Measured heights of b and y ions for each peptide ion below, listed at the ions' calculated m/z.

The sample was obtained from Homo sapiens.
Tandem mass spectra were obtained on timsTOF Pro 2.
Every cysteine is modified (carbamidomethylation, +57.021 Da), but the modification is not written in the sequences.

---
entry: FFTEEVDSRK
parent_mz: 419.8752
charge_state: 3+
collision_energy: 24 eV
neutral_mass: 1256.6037
mz_array: [295.144, 367.196, 390.246, 482.241, 505.273, 555.775, 604.341, 733.384, 862.427, 963.474]
intensity_array: [35, 51, 49, 50, 50, 100, 27, 45, 14, 19]
ion: ["b2", "y6²⁺", "y3", "y8²⁺", "y4", "y9²⁺", "y5", "y6", "y7", "y8"]

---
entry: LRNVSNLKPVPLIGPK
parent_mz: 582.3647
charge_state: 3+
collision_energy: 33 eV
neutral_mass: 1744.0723
mz_array: [244.166, 301.187, 384.235, 410.768, 414.271, 463.283, 483.304, 511.809, 527.355, 561.343, 570.336, 624.408, 666.411, 684.379, 722.954, 723.476, 738.451, 751.464, 797.463, 820.529, 925.558, 948.624, 1061.708, 1121.679]
intensity_array: [26, 45, 28, 33, 23, 23, 30, 24, 21, 38, 29, 49, 20, 100, 10, 20, 15, 22, 64, 76, 51, 15, 2, 6]
ion: ["y2", "y3", "b3", "y8²⁺", "y4", "b8²⁺", "b4", "b9²⁺", "y5", "b10²⁺", "b5", "y6", "b12²⁺", "b6", "b13²⁺", "y7", "y14²⁺", "b14²⁺", "b7", "y8", "b8", "y9", "y10", "b10"]

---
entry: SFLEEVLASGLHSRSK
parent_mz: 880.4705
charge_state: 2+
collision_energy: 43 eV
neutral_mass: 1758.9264
mz_array: [235.108, 390.246, 477.278, 606.277, 614.337, 705.345, 784.442, 818.429, 871.474, 889.467, 942.512, 1055.596, 1154.664, 1283.707, 1370.695, 1526.796]
intensity_array: [44, 79, 44, 50, 33, 89, 45, 44, 89, 45, 100, 15, 42, 32, 59, 15]
ion: ["b2", "y3", "y4", "b5", "y5", "b6", "y7", "b7", "y8", "b8", "y9", "y10", "y11", "y12", "b13", "b14"]

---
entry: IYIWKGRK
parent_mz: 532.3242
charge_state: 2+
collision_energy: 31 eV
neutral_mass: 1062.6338
mz_array: [277.155, 360.235, 390.239, 488.330, 576.318, 674.410, 761.434, 787.494, 950.557]
intensity_array: [67, 55, 20, 40, 3, 90, 7, 100, 31]
ion: ["b2", "y3", "b3", "y4", "b4", "y5", "b6", "y6", "y7"]

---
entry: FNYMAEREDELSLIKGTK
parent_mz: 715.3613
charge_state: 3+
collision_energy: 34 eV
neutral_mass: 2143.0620
mz_array: [262.119, 330.226, 373.742, 425.182, 430.284, 433.277, 494.806, 546.361, 616.840, 643.261, 659.445, 699.803, 746.477, 759.412, 794.931, 859.561, 860.451, 912.403, 920.451, 941.983, 988.604, 999.004, 999.485, 1103.631, 1156.473, 1232.673, 1285.515]
intensity_array: [56, 46, 89, 57, 85, 43, 43, 21, 46, 71, 31, 52, 64, 65, 100, 16, 52, 45, 25, 77, 37, 30, 62, 53, 39, 31, 11]
ion: ["b2", "y6²⁺", "y7²⁺", "b3", "y8²⁺", "y4", "y9²⁺", "y5", "y11²⁺", "b10²⁺", "y6", "b11²⁺", "y7", "y13²⁺", "y14²⁺", "y8", "y15²⁺", "b7", "b15²⁺", "y16²⁺", "y9", "y17²⁺", "b17²⁺", "y10", "b9", "y11", "b10"]

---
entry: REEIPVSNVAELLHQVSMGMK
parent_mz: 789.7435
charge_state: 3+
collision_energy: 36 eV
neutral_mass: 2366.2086
mz_array: [335.175, 415.194, 463.241, 466.215, 515.762, 528.278, 548.293, 553.247, 572.304, 612.815, 669.357, 672.344, 724.399, 778.900, 780.374, 794.428, 811.431, 822.416, 858.457, 907.992, 917.433, 925.474, 1024.542, 1030.517, 1111.059, 1143.601, 1272.644, 1343.681, 1450.790]
intensity_array: [42, 50, 67, 14, 71, 51, 49, 33, 58, 100, 56, 52, 37, 37, 33, 74, 27, 52, 45, 64, 57, 39, 31, 44, 61, 73, 20, 23, 10]
ion: ["y3", "b3", "b8²⁺", "y4", "y9²⁺", "b4", "b10²⁺", "y5", "y10²⁺", "b11²⁺", "b12²⁺", "y12²⁺", "b6", "y14²⁺", "y7", "b14²⁺", "b7", "y15²⁺", "b15²⁺", "b16²⁺", "y8", "b8", "b9", "y9", "b20²⁺", "y10", "y11", "y12", "b13"]

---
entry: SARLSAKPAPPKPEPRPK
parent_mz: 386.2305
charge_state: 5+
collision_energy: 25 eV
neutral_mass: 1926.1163
mz_array: [362.211, 406.243, 426.259, 428.262, 441.761, 497.319, 515.294, 523.311, 586.331, 602.862, 626.362, 714.426, 723.415, 882.516, 948.562]
intensity_array: [50, 51, 43, 50, 100, 32, 32, 36, 44, 40, 24, 34, 22, 23, 29]
ion: ["y6²⁺", "b8²⁺", "y7²⁺", "b4", "b9²⁺", "y4", "b5", "y9²⁺", "b6", "b12²⁺", "y5", "b7", "y6", "b9", "y8"]

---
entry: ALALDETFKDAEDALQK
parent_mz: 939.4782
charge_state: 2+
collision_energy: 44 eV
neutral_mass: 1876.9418
mz_array: [275.171, 388.255, 459.293, 484.277, 774.399, 861.435, 889.426, 1017.521, 1104.557, 1164.589, 1304.637, 1509.707, 1603.785]
intensity_array: [23, 100, 97, 47, 65, 70, 59, 84, 50, 63, 51, 71, 42]
ion: ["y2", "y3", "y4", "b5", "y7", "b8", "y8", "y9", "b10", "y10", "b12", "y13", "b15"]

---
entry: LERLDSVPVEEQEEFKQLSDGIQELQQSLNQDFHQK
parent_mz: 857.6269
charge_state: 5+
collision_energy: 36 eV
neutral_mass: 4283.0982
mz_array: [399.235, 407.227, 455.753, 505.287, 569.809, 627.346, 714.378, 743.376, 807.897, 813.446, 871.926, 900.936, 910.499, 928.469, 1009.568, 1014.493, 1029.511, 1058.009, 1114.551, 1138.610, 1215.095, 1271.637, 1485.745]
intensity_array: [43, 73, 88, 80, 100, 34, 45, 52, 82, 86, 59, 33, 35, 51, 48, 54, 33, 78, 32, 46, 40, 51, 22]
ion: ["b3", "b7²⁺", "b8²⁺", "b9²⁺", "b10²⁺", "b5", "b6", "y12²⁺", "y13²⁺", "b7", "y14²⁺", "b15²⁺", "b8", "y15²⁺", "b9", "y17²⁺", "y8", "y18²⁺", "y19²⁺", "b10", "b21²⁺", "b22²⁺", "y12"]

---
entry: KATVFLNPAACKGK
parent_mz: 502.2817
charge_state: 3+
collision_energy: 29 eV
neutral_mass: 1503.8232
mz_array: [204.134, 301.187, 366.197, 400.255, 423.219, 492.260, 547.324, 553.295, 563.297, 634.334, 653.353, 660.408, 688.871, 731.387, 774.451, 845.430, 958.514, 1105.582]
intensity_array: [43, 51, 38, 20, 33, 14, 91, 36, 100, 32, 35, 43, 35, 89, 64, 17, 15, 37]
ion: ["y2", "b3", "y7²⁺", "b4", "y8²⁺", "y4", "b5", "y10²⁺", "y5", "y6", "y12²⁺", "b6", "y13²⁺", "y7", "b7", "y8", "y9", "y10"]

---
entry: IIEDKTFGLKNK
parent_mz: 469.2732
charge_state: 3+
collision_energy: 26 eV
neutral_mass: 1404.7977
mz_array: [389.251, 404.240, 525.801, 559.356, 590.322, 646.864, 706.425, 807.472, 904.477, 1179.637]
intensity_array: [26, 60, 61, 42, 56, 100, 35, 44, 25, 36]
ion: ["y3", "y7²⁺", "y9²⁺", "y5", "y10²⁺", "y11²⁺", "y6", "y7", "b8", "y10"]

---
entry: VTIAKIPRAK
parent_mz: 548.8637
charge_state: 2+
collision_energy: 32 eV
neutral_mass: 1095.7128
mz_array: [385.245, 471.304, 584.388, 626.424, 712.483, 783.520, 879.577, 896.604, 997.652]
intensity_array: [10, 42, 65, 37, 100, 60, 23, 48, 14]
ion: ["b4", "y4", "y5", "b6", "y6", "y7", "b8", "y8", "y9"]

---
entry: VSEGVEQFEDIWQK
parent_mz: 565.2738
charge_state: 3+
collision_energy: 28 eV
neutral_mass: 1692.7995
mz_array: [345.184, 373.172, 461.251, 472.240, 483.240, 574.335, 601.283, 611.791, 689.362, 689.836, 729.341, 797.873, 818.404, 876.410, 965.473, 1093.531, 1120.479, 1222.574, 1233.563, 1321.642]
intensity_array: [64, 100, 62, 39, 80, 62, 99, 46, 57, 61, 44, 36, 36, 52, 73, 16, 55, 7, 56, 32]
ion: ["y5²⁺", "b4", "y3", "b5", "y7²⁺", "y4", "b6", "y9²⁺", "y5", "y11²⁺", "b7", "y13²⁺", "y6", "b8", "y7", "y8", "b10", "y9", "b11", "y10"]